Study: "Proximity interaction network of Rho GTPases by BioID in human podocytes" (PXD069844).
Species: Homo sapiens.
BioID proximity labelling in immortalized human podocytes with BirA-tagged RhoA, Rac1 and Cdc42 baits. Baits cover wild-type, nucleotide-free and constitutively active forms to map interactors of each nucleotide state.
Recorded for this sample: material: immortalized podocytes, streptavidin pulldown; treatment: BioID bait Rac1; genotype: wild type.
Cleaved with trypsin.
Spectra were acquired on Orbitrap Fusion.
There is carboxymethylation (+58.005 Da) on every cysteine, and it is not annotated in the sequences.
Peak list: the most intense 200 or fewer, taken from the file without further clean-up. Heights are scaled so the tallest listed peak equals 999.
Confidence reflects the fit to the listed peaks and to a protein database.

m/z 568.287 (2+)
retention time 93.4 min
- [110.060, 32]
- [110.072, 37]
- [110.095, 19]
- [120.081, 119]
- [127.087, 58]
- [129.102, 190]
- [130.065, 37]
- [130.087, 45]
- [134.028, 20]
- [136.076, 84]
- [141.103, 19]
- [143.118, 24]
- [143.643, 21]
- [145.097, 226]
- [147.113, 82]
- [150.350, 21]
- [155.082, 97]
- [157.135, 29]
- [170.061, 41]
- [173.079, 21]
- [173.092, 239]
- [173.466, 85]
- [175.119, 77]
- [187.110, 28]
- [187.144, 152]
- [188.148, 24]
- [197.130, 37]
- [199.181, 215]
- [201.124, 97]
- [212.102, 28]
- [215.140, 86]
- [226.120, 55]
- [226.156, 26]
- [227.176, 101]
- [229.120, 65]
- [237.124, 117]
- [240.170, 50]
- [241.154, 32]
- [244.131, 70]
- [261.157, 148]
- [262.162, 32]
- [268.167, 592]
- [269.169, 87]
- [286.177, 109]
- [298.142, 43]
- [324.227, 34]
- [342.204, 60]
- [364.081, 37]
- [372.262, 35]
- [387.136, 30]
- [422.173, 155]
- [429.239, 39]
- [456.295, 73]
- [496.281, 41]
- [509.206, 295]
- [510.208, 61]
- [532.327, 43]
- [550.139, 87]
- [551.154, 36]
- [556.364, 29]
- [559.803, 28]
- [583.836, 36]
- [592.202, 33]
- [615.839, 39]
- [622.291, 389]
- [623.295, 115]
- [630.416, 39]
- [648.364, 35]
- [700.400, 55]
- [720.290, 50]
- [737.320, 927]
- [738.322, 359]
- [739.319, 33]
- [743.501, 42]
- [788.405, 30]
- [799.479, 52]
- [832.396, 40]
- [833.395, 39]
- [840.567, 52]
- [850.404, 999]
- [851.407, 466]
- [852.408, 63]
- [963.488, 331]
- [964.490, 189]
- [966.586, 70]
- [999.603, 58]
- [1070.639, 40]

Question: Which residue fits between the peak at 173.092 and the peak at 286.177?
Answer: The spacing of 113.085 matches leucine or isoleucine (L/I), whose residue mass is 113.084.

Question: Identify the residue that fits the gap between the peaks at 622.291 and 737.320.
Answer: Delta = 115.029; match: aspartate (D) (residue mass 115.027).

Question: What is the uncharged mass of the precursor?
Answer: The expression (m/z − 1.00728) × 2 evaluates to 1134.559 Da.

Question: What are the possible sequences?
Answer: ATILDLSCNK (prob. 99%)

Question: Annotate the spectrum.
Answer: 147.113 -> y1; 261.157 -> y2; 422.173 -> y3; 509.206 -> y4; 622.291 -> y5; 737.320 -> y6; 850.404 -> y7; 963.488 -> y8; 173.092 -> b2; 286.177 -> b3; 129.102 -> y1-H2O; 130.087 -> y1-NH3; 244.131 -> y2-NH3; 720.290 -> y6-NH3; 832.396 -> y7-H2O; 155.082 -> b2-H2O; 268.167 -> b3-H2O; 496.281 -> b5-H2O; 145.097 -> a2; 187.144 -> internal TI-CO; 197.130 -> internal TI-H2O; 199.181 -> internal IL-CO; 201.124 -> internal LS; 215.140 -> internal TI; 227.176 -> internal IL; 229.120 -> internal LD; 342.204 -> internal ILD; 429.239 -> internal LDLS; 188.148 -> internal TI-CO M+1; 262.162 -> y2 M+1; 269.169 -> b3-H2O M+1; 510.208 -> y4 M+1; 623.295 -> y5 M+1; 738.322 -> y6 M+1; 739.319 -> y6 M+2; 833.395 -> y7-H2O M+1; 851.407 -> y7 M+1; 852.408 -> y7 M+2; 964.490 -> y8 M+1

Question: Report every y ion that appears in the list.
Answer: y1, y2, y3, y4, y5, y6, y7 and y8.

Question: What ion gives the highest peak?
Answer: What appears at m/z 850.404 is y7, namely the last 7 residues (LDLSCNK), charge 1+.

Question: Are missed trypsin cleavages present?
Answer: None.